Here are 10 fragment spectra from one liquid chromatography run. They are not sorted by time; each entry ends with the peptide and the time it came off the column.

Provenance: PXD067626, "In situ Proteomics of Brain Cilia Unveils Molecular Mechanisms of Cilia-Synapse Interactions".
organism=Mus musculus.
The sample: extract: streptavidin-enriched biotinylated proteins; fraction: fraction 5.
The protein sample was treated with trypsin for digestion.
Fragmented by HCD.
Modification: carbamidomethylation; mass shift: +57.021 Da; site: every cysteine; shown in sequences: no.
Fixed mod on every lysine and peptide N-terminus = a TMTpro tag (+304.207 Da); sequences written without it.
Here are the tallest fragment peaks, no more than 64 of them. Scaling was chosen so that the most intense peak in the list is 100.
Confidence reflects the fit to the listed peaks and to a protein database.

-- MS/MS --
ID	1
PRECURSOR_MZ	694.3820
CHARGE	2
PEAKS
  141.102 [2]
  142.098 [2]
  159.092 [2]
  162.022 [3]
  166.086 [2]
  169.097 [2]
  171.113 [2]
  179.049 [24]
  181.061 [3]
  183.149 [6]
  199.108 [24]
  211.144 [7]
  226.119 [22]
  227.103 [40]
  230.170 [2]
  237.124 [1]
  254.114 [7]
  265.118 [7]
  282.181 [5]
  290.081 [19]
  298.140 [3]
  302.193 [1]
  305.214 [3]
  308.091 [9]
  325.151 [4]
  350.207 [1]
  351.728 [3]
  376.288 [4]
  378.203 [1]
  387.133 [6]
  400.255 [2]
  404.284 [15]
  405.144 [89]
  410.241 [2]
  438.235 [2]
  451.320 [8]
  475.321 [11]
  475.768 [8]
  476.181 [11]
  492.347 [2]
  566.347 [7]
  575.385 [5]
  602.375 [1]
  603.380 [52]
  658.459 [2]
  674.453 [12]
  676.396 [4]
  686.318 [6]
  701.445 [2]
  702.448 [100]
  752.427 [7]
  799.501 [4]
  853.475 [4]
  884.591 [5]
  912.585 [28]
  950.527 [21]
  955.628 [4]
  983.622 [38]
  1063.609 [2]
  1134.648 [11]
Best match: VAQVPLAPEC
Chance of being right: 99%
Interpreted peaks:
702.45,b4
405.14,y3
603.38,b3
227.10,PE internal
983.62,b7
912.59,b6
179.05,y1
199.11,PE-28 internal
290.08,y2-18
404.28,b1
674.45,a4
476.18,y4
475.32,b2
308.09,y2
211.14,PL internal
686.32,y6
183.15,PL-28 internal
387.13,y3-18
282.18,PLA internal
884.59,a6
575.39,a3
955.63,a7
376.29,a1
799.50,b5
298.14,APE internal
305.21,tag ion
169.10,AP internal
141.10,AP-28 internal
Elution time: 57.9 minutes

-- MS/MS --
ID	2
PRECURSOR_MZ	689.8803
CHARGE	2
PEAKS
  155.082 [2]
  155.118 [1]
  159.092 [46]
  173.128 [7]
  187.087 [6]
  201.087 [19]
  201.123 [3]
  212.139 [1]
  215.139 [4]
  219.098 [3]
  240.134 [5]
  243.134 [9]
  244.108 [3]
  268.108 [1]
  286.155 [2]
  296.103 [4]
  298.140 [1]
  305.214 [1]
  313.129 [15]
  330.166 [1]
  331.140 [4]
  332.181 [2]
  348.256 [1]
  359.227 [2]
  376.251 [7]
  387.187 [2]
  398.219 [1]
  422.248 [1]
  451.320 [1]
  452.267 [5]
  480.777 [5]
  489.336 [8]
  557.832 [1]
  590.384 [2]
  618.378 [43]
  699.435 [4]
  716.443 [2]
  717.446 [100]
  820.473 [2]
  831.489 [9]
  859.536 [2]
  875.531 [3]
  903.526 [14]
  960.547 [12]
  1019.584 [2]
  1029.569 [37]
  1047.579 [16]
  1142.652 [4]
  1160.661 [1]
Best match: ALEVWGSLEA
Chance of being right: 99%
Interpreted peaks:
717.45,b4
159.09,imm(W)
618.38,b3
1029.57,b7-18
201.09,y2-18
1047.58,b7
313.13,WGS-18 internal
903.53,b5
960.55,b6
243.13,LE internal
489.34,b2
376.25,b1
173.13,SL-28 internal
215.14,LE-28 internal
699.44,b4-18
331.14,WGS internal
1142.65,b8-18
875.53,a5
244.11,WG internal
201.12,SL internal
219.10,y2
1019.58,a7
590.38,a3
286.16,VW internal
332.18,y3
387.19,GSLE internal
1160.66,b8
348.26,a1
330.17,SLE internal
305.21,tag ion
Elution time: 78.7 minutes

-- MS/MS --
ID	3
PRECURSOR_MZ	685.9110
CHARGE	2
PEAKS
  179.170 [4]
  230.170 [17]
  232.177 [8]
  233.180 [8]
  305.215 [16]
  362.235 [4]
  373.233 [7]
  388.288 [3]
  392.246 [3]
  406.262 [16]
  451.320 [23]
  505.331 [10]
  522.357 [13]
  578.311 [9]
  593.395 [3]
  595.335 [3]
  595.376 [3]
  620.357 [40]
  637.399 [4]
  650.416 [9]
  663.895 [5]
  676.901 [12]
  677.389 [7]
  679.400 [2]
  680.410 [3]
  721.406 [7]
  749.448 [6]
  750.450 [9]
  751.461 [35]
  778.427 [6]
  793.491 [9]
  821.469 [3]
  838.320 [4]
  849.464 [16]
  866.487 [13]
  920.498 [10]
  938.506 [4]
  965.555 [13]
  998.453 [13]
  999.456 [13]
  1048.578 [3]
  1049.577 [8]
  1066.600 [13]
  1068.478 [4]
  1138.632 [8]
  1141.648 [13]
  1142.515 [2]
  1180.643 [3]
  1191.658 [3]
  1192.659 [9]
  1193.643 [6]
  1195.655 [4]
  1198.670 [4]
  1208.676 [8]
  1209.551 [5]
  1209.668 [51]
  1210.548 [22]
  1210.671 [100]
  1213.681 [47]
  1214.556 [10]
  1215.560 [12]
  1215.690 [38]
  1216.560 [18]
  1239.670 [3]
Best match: TVDTGAAK
Chance of being right: 99%
Interpreted peaks:
620.36,b3
751.46,y5
451.32,y1
406.26,b1
305.22,tag ion
849.46,b6
866.49,y6
965.56,y7
522.36,y2
676.90,prec-18(2+)
920.50,b7
505.33,b2
650.42,y4
721.41,b4
778.43,b5
821.47,a6
593.40,y3
Elution time: 20.9 minutes

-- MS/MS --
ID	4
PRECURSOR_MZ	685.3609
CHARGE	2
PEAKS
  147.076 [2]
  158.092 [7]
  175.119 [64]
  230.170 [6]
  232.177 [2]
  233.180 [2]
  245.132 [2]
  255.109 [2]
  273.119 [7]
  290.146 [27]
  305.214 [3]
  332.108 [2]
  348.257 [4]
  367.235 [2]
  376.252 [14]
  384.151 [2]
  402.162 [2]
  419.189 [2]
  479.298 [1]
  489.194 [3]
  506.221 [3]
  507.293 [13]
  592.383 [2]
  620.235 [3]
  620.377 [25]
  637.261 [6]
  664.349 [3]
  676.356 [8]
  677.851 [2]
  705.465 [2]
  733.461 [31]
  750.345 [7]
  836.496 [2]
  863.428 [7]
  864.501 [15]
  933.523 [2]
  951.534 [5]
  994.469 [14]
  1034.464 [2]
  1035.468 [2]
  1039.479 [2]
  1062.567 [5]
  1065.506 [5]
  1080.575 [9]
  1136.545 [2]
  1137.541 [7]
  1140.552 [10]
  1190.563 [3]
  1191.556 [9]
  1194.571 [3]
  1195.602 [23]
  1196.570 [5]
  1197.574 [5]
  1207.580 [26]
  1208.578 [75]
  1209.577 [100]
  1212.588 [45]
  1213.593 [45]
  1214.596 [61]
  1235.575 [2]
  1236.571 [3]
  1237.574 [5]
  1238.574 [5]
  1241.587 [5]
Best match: AMLIMSEDR
Chance of being right: 99%
Interpreted peaks:
175.12,y1
733.46,b4
290.15,y2
620.38,b3
1195.60,b8
864.50,b5
994.47,y8
376.25,b1
507.29,b2
1080.58,b7
676.36,prec-18(2+)
750.35,y6
158.09,y1-17
863.43,y7
273.12,y2-17
637.26,y5
1062.57,b7-18
951.53,b6
348.26,a1
506.22,y4
489.19,y4-17
305.21,tag ion
620.24,y5-17
592.38,a3
705.47,a4
419.19,y3
245.13,ML internal
933.52,b6-18
402.16,y3-17
332.11,SED internal
479.30,a2
Elution time: 55.1 minutes

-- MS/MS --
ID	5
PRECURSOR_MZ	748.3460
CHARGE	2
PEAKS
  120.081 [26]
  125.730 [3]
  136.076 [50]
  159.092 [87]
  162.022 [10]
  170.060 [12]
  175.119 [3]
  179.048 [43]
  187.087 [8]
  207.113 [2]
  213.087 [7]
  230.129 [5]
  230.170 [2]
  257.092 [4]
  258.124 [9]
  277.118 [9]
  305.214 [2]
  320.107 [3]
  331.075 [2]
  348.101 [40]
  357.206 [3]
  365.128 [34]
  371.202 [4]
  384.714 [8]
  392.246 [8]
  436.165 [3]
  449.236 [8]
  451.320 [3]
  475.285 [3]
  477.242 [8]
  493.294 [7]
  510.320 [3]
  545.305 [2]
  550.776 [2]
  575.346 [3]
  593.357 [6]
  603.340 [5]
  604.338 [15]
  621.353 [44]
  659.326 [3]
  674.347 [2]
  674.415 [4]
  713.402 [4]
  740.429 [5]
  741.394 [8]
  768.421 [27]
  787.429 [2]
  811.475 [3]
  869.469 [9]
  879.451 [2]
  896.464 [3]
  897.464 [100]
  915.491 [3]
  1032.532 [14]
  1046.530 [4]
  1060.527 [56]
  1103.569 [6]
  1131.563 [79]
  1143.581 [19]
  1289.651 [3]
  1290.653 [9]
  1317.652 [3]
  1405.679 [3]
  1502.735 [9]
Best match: STQFEYAWC
Chance of being right: 99%
Interpreted peaks:
897.46,b5
159.09,imm(W)
1131.56,b7
1060.53,b6
136.08,imm(Y)
621.35,b3
179.05,y1
365.13,y2
768.42,b4
120.08,imm(F)
1032.53,a6
277.12,FE internal
869.47,a5
258.12,AW internal
392.25,b1
493.29,b2
1103.57,a7
593.36,a3
740.43,a4
230.13,AW-28 internal
603.34,b3-18
436.17,y3
475.29,b2-18
1317.65,b8
1289.65,a8
879.45,b5-18
305.21,tag ion
Elution time: 65.4 minutes

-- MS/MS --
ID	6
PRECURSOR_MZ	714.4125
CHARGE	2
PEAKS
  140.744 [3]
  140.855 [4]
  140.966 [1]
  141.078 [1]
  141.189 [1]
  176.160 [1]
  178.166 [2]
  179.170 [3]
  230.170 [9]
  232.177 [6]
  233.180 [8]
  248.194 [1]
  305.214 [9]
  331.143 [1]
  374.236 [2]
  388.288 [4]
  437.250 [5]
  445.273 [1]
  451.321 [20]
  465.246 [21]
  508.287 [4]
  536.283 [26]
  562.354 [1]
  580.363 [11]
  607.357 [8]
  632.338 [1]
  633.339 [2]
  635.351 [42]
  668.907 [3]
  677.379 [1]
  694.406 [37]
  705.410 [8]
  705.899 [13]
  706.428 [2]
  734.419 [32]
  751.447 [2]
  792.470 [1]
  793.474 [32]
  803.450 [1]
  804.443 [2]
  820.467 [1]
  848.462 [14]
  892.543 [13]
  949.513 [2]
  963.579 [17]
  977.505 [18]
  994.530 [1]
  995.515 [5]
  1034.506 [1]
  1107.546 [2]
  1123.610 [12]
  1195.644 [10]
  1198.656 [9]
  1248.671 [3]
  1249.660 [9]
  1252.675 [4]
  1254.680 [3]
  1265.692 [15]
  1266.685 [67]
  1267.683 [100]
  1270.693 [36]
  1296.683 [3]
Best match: CAVVNEK
Chance of being right: 99%
Interpreted peaks:
635.35,b3
694.41,y3
793.47,y4
734.42,b4
536.28,b2
465.25,b1
451.32,y1
977.51,b6
963.58,y6
848.46,b5
892.54,y5
705.90,prec-17(2+)
580.36,y2
305.21,tag ion
705.41,prec-18(2+)
607.36,a3
437.25,a1
508.29,a2
949.51,a6
706.43,a4
820.47,a5
677.38,y3-17
562.35,y2-18
Elution time: 24.9 minutes

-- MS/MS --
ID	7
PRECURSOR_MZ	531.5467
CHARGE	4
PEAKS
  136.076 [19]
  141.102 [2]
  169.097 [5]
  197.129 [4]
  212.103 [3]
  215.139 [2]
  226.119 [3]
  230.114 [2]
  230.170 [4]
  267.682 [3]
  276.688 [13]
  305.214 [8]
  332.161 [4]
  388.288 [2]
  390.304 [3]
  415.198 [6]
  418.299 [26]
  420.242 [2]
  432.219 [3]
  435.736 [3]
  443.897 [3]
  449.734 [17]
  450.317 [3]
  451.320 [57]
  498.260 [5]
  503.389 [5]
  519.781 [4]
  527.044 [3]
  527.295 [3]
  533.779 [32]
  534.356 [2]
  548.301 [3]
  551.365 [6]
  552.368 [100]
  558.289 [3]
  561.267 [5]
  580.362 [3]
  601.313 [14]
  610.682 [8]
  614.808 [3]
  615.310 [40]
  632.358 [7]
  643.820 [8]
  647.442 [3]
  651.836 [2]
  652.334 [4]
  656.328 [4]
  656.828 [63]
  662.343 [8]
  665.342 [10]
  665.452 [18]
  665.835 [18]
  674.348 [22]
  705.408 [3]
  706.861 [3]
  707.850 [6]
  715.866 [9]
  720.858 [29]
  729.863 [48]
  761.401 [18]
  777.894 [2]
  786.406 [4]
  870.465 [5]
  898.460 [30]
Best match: PTEEHPAYTQITK
Chance of being right: 99%
Interpreted peaks:
552.37,y2
656.83,b9-18(2+)
451.32,y1
729.86,b10(2+)
615.31,b8(2+)
533.78,b7(2+)
898.46,b5
720.86,b10-18(2+)
674.35,PAYTQI internal
136.08,imm(Y)
665.84,b9(2+)
665.45,y3
761.40,b4
449.73,b5(2+)
276.69,y2(2+)
305.21,tag ion
632.36,b3
870.47,a5
561.27,PAYTQ internal
498.26,b6(2+)
169.10,PA internal
786.41,b11(2+)
332.16,PAY internal
197.13,IT-18 internal
647.44,y3-18
527.30,prec-17(4+)
212.10,TQ-18 internal
527.04,prec-18(4+)
267.68,y2-18(2+)
141.10,PA-28 internal
215.14,IT internal
777.89,b11-17(2+)
230.11,TQ internal
534.36,y2-18
Elution time: 37.5 minutes

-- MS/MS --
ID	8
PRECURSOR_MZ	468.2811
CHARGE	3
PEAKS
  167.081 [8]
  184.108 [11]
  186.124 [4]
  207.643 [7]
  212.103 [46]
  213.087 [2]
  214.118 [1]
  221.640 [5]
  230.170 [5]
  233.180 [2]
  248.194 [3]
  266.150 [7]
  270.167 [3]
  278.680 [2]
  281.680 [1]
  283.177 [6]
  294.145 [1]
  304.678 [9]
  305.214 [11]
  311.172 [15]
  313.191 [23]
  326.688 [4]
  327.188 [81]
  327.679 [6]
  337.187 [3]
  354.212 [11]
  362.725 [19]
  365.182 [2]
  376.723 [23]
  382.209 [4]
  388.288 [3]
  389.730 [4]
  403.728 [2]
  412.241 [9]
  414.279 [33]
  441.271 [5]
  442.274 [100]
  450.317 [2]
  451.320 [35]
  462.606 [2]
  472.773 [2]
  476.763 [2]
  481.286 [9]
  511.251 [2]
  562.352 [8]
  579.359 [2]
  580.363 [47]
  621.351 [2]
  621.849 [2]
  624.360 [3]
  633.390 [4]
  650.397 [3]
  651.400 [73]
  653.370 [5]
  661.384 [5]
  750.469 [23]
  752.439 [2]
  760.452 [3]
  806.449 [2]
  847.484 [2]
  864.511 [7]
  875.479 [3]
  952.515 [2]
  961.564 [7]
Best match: HPNVAEK
Chance of being right: 99%
Interpreted peaks:
442.27,b1
327.19,b3(2+)
651.40,y3
580.36,y2
212.10,PN internal
451.32,y1
414.28,a1
376.72,b4(2+)
750.47,y4
311.17,PNV internal
184.11,PN-28 internal
305.21,tag ion
481.29,y6(2+)
412.24,b5(2+)
562.35,y2-18
864.51,y5
961.56,y6
221.64,b1(2+)
653.37,b3
186.12,NV-28 internal
382.21,PNVA internal
633.39,y3-18
270.17,b2(2+)
403.73,b5-17(2+)
952.52,b6
511.25,PNVAE internal
806.45,b5-17
752.44,b4
476.76,b6(2+)
462.61,prec-17(3+)
472.77,y6-17(2+)
847.48,y5-17
214.12,NV internal
281.68,y2-18(2+)
Elution time: 16.4 minutes

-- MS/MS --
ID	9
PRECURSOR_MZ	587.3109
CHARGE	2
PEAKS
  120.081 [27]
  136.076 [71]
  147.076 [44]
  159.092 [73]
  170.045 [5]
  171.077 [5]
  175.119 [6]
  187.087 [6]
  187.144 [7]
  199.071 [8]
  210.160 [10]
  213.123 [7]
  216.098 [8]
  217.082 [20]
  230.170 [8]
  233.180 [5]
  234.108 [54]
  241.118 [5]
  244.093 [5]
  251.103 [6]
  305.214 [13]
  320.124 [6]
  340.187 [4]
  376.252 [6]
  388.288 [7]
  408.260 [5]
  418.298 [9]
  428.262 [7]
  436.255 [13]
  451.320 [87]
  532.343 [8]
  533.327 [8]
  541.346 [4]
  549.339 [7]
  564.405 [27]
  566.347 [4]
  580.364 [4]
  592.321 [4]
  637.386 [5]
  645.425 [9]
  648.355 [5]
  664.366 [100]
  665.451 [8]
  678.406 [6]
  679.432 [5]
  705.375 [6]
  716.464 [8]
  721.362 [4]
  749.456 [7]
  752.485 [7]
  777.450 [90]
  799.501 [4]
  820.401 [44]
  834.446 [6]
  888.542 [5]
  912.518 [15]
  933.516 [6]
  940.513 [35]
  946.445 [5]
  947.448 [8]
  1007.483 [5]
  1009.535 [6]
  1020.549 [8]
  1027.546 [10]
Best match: MLDLYSQ
Chance of being right: 98%
Interpreted peaks:
664.37,b3
777.45,b4
136.08,imm(Y)
234.11,y2
147.08,y1
940.51,b5
217.08,y2-17
912.52,a5
436.26,b1
305.21,tag ion
1027.55,b6
216.10,y2-18
549.34,b2
749.46,a4
1009.54,b6-18
251.10,YS internal
408.26,a1
Elution time: 67.8 minutes

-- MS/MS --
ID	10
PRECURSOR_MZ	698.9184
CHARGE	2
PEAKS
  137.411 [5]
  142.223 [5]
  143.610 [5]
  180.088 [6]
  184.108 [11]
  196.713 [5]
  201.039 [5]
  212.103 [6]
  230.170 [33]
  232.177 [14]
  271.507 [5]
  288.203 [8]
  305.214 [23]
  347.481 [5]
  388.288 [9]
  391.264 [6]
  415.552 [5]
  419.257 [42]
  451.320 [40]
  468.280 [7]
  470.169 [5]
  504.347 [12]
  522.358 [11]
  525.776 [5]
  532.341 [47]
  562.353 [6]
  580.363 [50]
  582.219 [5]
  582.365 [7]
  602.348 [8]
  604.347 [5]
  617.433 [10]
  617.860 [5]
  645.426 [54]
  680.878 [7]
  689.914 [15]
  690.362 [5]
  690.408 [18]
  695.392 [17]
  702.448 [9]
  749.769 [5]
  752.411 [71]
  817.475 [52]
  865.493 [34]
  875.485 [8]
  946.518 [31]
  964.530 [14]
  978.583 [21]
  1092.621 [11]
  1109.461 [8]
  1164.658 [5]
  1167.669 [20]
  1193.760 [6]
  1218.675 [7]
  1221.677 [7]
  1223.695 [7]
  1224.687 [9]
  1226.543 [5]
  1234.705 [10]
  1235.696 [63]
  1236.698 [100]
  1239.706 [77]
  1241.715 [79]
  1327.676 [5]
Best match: NLLGDEK
Chance of being right: 99%
Interpreted peaks:
752.41,y4
645.43,b3
817.48,b5
580.36,y2
532.34,b2
419.26,b1
451.32,y1
865.49,y5
946.52,b6
305.21,tag ion
978.58,y6
690.41,prec-17(2+)
695.39,y3
689.91,prec-18(2+)
504.35,a2
617.43,a3
702.45,b4
562.35,y2-18
391.26,a1
Elution time: 41.7 minutes